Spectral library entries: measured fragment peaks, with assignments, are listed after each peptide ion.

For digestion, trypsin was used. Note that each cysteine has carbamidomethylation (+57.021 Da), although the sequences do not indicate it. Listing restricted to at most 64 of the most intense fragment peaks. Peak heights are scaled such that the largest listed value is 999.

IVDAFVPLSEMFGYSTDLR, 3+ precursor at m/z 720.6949
104.053 143 immonium M
120.081 725 immonium F
136.075 245 immonium Y
175.119 189 y1
183.112 106
183.149 259 internal PL-28
185.164 327 a2
189.087 81 internal ST
200.139 184
211.143 209 internal PL
213.159 177 b2
217.081 131 internal SE
219.112 66 internal AF
226.118 70
228.134 71
244.165 86
246.155 91
251.120 78
280.165 134 internal PLS-18
286.139 63 internal VDA
288.202 827 y2
289.117 50
298.175 102 internal PLS
318.180 76 internal AFV
324.227 110
328.185 156 b3
334.139 285 internal DAF
348.121 50 internal SEM
359.239 72
399.223 136 b4
403.229 56 y3
405.211 60
409.207 124
423.295 87
427.218 158 internal PLSE
433.207 298 internal VDAF
447.223 76
472.322 60
504.277 123 y4
518.295 70 a5
532.275 138
546.291 297 b5
558.257 83 internal PLSEM
591.308 410 y5
600.382 61
645.359 264 b6
650.423 50
651.406 69
701.429 186
754.370 319 y6
758.358 72 y13(2+)
774.878 55
811.392 999 y7
837.497 74
864.491 202
958.460 575 y8
992.550 64
1079.580 50
1089.499 170 y9
1136.603 82
1157.557 51
1218.542 66 y10
1305.574 186 y11
1515.710 102 y13
Estimated confidence: fairly confident